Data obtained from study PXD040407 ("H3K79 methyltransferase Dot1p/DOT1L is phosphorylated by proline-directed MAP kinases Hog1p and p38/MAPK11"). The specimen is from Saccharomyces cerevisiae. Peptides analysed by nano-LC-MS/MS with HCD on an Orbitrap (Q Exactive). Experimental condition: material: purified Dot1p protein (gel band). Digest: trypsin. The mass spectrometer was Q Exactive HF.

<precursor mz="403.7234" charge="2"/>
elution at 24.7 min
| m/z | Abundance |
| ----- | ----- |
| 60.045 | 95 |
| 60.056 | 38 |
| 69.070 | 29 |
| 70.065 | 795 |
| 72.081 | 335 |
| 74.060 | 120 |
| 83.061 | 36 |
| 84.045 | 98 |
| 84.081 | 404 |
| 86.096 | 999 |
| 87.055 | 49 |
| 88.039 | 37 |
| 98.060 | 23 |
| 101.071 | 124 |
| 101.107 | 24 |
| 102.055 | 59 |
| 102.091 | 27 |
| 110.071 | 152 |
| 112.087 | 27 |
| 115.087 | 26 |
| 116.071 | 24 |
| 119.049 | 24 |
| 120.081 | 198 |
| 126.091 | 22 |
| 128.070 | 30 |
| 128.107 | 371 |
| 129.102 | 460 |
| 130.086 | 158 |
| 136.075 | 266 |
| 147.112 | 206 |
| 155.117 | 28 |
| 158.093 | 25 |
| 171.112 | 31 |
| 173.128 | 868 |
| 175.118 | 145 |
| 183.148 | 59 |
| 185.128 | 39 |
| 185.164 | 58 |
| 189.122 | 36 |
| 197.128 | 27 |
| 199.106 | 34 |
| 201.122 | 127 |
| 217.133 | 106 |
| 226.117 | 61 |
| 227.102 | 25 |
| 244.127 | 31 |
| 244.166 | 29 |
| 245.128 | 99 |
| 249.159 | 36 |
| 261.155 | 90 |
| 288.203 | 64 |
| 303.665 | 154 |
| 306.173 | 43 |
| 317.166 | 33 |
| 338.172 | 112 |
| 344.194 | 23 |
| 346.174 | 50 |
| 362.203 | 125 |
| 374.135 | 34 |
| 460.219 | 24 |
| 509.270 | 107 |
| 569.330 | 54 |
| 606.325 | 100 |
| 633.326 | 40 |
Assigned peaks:
147.112  y1 +K
261.155  y2 +N
362.203  y3 +T
509.270  y4 +F
606.325  y5 +P
303.665  y5²⁺
201.122  b2 +TV
129.102  y1-H2O
130.086  y1-NH3
244.127  y2-NH3
344.194  y3-H2O
74.060  a1
173.128  a2
197.128  int. VP
217.133  int. PF-CO
245.128  int. PF
346.174  int. PFT
460.219  int. PFTN
70.065  imm P
72.081  imm V
84.081  imm K-NH3
87.055  imm N
101.107  imm K
120.081  imm F
Ranked matches:
* TVPFTNK (very strong, 99%)
Mods: none
Formula: C37H59N9O11
Theoretical neutral mass: 805.4334 Da
Matched intensity: 57%
Bonds covered: 5 of 6
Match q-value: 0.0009
Protein match: Glutamine--tRNA ligase (GLN4, P13188)
Organism: Saccharomyces cerevisiae
Measured neutral mass: 805.432 Da
Order taken from the database: T1-V2